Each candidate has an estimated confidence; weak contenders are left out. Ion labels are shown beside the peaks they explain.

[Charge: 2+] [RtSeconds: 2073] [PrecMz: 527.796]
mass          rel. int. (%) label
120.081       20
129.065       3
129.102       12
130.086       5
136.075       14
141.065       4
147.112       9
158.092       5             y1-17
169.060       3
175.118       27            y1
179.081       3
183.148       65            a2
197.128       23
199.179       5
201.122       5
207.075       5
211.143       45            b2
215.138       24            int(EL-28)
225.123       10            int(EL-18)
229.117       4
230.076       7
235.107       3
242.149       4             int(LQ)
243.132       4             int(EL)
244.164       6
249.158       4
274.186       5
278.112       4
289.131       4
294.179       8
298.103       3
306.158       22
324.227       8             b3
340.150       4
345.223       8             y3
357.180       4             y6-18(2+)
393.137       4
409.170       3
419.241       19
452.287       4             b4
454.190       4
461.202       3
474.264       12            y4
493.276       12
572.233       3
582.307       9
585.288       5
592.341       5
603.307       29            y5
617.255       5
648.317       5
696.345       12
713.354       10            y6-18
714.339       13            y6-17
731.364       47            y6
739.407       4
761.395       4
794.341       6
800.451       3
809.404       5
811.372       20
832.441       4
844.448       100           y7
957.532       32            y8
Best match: PLLQEELGR
Confidence: firm
Mods: none
Chemical formula: C46H79N13O15
Monoisotopic mass: 1053.5819 Da
Share of listed intensity explained: 58%
Backbone bonds with an ion: 7 of 8
Protein: Ribosomal RNA processing protein 1 homolog A (RRP1, P56182)
Species: Homo sapiens

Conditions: This one is from Homo sapiens. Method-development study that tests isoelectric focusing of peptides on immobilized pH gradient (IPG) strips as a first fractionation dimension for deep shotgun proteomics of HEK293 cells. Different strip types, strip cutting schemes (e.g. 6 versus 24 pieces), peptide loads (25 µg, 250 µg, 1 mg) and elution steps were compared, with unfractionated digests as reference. Conditions of this sample: run type: fraction series; strain: HEK293; material: cells; dose: 1 mg peptide; fraction: 01. Protease used: trypsin. Dissociation method: HCD.